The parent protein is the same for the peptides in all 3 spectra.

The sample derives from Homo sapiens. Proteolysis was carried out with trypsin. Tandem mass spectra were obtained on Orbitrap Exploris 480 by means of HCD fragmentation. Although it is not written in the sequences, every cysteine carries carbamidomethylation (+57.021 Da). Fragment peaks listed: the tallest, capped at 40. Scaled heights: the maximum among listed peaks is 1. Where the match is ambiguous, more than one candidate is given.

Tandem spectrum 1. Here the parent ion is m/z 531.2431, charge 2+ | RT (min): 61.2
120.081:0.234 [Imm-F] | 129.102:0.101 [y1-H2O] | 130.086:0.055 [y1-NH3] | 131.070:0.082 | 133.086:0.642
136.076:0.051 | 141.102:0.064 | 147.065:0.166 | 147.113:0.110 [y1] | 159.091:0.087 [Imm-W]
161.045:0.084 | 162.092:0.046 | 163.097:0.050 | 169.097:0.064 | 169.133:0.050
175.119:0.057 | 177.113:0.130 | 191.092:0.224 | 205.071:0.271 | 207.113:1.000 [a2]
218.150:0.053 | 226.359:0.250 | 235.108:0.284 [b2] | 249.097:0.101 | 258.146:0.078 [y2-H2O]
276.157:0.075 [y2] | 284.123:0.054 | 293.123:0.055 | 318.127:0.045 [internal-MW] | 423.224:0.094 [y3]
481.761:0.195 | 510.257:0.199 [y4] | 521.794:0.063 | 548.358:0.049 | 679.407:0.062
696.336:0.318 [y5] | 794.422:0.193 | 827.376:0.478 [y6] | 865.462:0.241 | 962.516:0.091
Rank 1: SFMWSFEK, probability 0.99

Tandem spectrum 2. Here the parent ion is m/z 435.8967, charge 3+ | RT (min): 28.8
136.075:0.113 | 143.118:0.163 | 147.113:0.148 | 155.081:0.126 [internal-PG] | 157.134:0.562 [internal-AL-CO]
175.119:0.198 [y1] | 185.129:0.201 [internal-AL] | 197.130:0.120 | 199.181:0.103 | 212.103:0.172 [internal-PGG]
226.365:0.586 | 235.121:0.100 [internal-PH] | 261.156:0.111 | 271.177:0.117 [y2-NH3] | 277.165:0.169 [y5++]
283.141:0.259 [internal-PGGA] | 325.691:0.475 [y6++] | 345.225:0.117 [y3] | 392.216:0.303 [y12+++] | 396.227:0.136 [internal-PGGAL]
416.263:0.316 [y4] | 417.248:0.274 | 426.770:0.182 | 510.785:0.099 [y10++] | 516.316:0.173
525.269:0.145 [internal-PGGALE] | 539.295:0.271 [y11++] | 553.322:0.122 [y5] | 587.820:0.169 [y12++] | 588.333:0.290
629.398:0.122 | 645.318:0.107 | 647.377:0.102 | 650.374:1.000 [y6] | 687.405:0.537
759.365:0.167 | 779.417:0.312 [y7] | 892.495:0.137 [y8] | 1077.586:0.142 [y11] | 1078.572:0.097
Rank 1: MPGGALEPHAGLR, probability 0.99

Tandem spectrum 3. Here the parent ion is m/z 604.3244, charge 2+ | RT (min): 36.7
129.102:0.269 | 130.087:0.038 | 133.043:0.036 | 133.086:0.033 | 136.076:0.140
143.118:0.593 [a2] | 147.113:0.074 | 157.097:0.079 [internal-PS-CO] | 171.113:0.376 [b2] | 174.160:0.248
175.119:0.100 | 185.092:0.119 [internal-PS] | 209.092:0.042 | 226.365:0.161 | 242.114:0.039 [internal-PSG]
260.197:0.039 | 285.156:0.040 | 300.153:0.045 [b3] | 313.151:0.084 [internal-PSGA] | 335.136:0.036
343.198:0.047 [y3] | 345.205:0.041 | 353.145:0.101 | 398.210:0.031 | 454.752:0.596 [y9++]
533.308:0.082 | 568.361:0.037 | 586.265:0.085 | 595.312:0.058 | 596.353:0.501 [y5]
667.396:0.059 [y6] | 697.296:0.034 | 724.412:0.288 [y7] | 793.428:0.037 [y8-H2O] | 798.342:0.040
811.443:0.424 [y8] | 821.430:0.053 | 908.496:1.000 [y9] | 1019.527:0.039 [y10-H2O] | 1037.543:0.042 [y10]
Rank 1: GLEPSGAPRPNL, probability 0.99

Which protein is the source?
Protein FAM83H (FAM83H, Q6ZRV2).

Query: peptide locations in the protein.
SFMWSFEK (246-253), MPGGALEPHAGLR (362-374), GLEPSGAPRPNL (533-544).

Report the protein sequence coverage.
A total of 33 of 1179 residues (3%).